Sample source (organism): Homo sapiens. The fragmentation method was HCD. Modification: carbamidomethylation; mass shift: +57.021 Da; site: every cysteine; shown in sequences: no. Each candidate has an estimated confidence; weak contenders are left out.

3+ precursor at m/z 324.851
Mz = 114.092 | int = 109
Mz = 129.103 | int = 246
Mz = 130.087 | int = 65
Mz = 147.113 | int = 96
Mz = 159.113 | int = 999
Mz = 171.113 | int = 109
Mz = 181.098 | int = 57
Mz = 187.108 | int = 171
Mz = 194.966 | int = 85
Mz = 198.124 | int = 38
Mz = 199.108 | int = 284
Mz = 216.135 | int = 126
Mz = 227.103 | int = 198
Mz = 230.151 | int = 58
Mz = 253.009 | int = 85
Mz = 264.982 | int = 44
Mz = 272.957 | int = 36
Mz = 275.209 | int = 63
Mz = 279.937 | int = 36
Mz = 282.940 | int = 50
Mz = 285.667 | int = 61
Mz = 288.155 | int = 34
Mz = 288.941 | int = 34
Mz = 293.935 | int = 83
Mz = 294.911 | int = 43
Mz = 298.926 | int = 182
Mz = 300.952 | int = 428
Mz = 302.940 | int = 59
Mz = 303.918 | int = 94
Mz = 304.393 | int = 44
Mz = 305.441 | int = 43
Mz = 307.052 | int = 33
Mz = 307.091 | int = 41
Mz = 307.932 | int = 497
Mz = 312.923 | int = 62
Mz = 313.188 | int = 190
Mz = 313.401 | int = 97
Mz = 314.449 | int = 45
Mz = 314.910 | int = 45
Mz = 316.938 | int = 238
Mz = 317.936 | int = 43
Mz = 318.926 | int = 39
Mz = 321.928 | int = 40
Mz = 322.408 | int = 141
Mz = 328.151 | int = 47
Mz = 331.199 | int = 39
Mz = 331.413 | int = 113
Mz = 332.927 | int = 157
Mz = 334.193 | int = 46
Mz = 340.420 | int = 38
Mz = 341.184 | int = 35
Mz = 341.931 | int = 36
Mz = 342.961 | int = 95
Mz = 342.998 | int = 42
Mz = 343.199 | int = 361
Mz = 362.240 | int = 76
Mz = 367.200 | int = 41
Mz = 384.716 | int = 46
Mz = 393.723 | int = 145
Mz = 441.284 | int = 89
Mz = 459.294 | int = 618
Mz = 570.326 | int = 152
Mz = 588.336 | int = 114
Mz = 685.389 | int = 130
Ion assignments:
147.11,y1
275.21,y2
362.24,y3
459.29,y4
230.15,y4++
588.34,y5
685.39,y6
343.20,y6++
393.72,y7++
187.11,b2
288.16,b3
129.10,y1-H2O
130.09,y1-NH3
441.28,y4-H2O
570.33,y5-H2O
285.67,y5-H2O++
334.19,y6-H2O++
384.72,y7-H2O++
367.20,b4-H2O
159.11,a2
171.11,internal TP-CO
181.10,internal TP-H2O
198.12,internal SK-H2O
199.11,internal TP
216.14,internal SK
227.10,internal PE
313.19,internal PSK
328.15,internal TPE
Assignment: SVTPEPSKK (prob. 99%)
Molecular formula: C42H73N11O15; Monoisotopic mass: 971.5288 Da; Backbone bonds with an ion: 7 of 8; Precursor neutral mass: 971.531 Da; Order taken from the database: S1-V2